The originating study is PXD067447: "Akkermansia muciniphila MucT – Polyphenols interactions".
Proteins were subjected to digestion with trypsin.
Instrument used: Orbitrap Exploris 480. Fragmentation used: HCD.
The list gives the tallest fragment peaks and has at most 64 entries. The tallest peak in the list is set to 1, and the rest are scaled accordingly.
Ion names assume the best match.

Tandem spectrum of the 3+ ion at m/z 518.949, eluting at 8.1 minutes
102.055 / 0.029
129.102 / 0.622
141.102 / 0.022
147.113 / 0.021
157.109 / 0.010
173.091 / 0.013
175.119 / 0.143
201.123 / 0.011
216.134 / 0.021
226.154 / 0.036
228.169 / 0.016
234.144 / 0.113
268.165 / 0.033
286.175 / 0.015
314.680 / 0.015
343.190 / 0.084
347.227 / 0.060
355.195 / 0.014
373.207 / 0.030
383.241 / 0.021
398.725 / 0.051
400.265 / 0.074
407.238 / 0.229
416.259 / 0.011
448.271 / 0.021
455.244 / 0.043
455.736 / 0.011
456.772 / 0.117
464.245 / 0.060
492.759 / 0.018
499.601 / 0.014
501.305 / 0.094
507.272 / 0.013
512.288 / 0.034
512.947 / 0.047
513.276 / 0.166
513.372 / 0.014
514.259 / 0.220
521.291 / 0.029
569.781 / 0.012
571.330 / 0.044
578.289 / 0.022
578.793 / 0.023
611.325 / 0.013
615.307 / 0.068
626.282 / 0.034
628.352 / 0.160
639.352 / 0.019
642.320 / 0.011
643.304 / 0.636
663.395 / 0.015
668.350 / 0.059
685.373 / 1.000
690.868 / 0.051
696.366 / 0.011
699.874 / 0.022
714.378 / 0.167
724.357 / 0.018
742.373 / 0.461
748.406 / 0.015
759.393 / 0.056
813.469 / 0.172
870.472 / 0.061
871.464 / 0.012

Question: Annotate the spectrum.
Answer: 175.119 = y1 | 400.265 = y3 | 571.330 = y5 | 628.352 = y6 | 314.680 = y6++ | 685.373 = y7 | 343.190 = y7++ | 813.469 = y8 | 407.238 = y8++ | 456.772 = y9++ | 521.291 = y10++ | 699.874 = y13++ | 514.259 = b4 | 643.304 = b5 | 742.373 = b6 | 870.472 = b7 | 464.245 = b8++ | 492.759 = b9++ | 578.289 = b11++ | 690.868 = b13++ | 157.109 = y1-H2O | 383.241 = y3-NH3 | 611.325 = y6-NH3 | 668.350 = y7-NH3 | 398.725 = y8-NH3++ | 512.288 = y10-H2O++ | 626.282 = b5-NH3 | 724.357 = b6-H2O | 455.244 = b8-H2O++ | 455.736 = b8-NH3++ | 569.781 = b11-NH3++ | 615.307 = a5 | 714.378 = a6 | 512.947 = prec-H2O+++ | 513.276 = prec-NH3+++ | 226.154 = int. PK | 228.169 = int. VK | 102.055 = Imm-E | 578.793 = b11++ isotope

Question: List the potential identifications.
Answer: RLEDEVKGGGNPKR
Est. probability: 0.99

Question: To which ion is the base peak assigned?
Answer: The peak at m/z 685.373 belongs to y7, i.e. the last 7 residues (GGGNPKR), charge 1+.

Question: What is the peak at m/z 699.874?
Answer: m/z 699.874 is y13++: the last 13 residues (LEDEVKGGGNPKR), charge 2+.

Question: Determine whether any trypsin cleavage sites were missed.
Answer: Yes, 3: after R1, K7 and K13.